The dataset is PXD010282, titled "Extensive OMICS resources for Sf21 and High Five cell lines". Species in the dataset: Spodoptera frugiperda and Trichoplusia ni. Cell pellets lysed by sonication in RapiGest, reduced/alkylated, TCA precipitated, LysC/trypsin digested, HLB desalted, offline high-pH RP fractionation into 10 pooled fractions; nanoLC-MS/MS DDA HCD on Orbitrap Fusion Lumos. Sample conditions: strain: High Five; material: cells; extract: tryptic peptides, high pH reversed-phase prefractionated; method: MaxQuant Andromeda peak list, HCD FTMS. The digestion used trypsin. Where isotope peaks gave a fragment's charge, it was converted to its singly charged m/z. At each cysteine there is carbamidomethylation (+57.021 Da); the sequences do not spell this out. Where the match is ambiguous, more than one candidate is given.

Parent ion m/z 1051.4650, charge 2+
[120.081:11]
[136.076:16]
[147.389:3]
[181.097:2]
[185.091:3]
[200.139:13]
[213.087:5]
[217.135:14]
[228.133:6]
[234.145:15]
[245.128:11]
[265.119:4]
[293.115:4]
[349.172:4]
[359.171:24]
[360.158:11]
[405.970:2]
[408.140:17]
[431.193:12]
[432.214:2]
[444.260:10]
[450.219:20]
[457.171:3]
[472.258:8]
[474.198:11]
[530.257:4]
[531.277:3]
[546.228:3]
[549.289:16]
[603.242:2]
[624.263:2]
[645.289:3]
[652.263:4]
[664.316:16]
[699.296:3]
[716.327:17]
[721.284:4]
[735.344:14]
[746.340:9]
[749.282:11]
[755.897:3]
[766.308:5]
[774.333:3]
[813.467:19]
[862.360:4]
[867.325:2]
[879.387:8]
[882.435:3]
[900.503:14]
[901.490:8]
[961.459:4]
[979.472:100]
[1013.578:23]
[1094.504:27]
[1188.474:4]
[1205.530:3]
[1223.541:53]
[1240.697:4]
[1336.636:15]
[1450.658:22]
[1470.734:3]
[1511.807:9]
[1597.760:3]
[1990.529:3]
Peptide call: YEDPFNIEDPFADVTDSK
Estimated probability: 0.99
Could also be: none
PTMs: none | Chemical formula: C94H132N20O35 | Theoretical neutral mass: 2100.9164 Da | Intensity explained: 79% | Bonds covered: 15 of 17 | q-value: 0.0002 | Taxon: Trichoplusia ni | Observed mass: 2100.915 Da | Residues the ladder does not order: Y1-E2, S17-K18
Explained peaks: {"120.08": "immonium F", "136.08": "immonium Y", "185.09": "internal DP-CO", "200.14": "internal NI-CO", "213.09": "internal DP", "217.14": "internal PF-CO", "228.13": "internal NI", "234.15": "y2", "245.13": "internal PF", "265.12": "a2", "293.12": "b2", "349.17": "y3", "359.17": "internal PFN", "360.16": "internal DPF", "408.14": "b3", "431.19": "internal DPFA", "432.21": "y4-H2O", "450.22": "y4", "472.26": "internal PFNI", "474.20": "internal DPFN", "531.28": "y5-H2O", "549.29": "y5", "624.26": "a5", "652.26": "b5", "664.32": "y6", "716.33": "internal PFNIED", "735.34": "y7", "749.28": "b6-NH3", "766.31": "b6", "862.36": "b7-NH3", "879.39": "b7", "882.44": "y8", "961.46": "y9-H2O", "979.47": "y9", "1094.50": "y10", "1205.53": "y11-H2O", "1223.54": "y11", "1336.64": "y12", "1450.66": "y13", "1597.76": "y14"}